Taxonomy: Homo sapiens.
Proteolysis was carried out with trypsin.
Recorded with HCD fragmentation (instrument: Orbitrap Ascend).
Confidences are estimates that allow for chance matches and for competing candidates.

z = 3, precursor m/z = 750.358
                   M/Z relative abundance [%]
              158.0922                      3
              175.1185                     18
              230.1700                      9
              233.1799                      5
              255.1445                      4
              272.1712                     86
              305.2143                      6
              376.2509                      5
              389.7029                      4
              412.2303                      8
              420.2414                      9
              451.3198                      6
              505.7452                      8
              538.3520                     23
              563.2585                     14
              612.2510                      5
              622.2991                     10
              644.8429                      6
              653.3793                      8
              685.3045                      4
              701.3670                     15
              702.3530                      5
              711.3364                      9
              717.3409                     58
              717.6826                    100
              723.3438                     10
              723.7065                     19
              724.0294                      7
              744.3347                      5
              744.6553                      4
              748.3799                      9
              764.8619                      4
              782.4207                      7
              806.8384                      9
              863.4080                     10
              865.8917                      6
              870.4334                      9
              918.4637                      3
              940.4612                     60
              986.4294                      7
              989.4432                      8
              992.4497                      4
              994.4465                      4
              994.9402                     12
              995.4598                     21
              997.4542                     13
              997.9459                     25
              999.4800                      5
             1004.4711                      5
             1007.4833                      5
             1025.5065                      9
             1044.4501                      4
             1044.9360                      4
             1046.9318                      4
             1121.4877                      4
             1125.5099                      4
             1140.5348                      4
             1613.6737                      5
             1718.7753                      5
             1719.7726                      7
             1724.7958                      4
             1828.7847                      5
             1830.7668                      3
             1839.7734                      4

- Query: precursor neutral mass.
  Subtract 1.00728 from the m/z and multiply the result by 3: 2248.052 Da.

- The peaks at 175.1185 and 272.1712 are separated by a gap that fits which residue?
  The two peaks differ by 97.0527; this matches proline (P), residue mass 97.0528.

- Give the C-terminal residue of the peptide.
  Arginine (R)

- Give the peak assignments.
  175.1185: y1, 272.1712: y2, 376.2509: b1, 748.3799: b5, 863.4080: b6, 992.4497: b7, 1121.4877: b8, 870.4334: b11²⁺, 989.4432: b13²⁺, 158.0922: y1-NH3, 255.1445: y2-NH3, 412.2303: y4-H3PO4, 644.8429: y9-H3PO4²⁺, 702.3530: y10-H3PO4²⁺, 940.4612: b13-H3PO4²⁺, 305.2143: cleaved tag

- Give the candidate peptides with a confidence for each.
  (tmtpro)-AGAEDDEEK(tmtpro)GEGT(ph)PR
Assignment confidence: 99%
Runners-up: none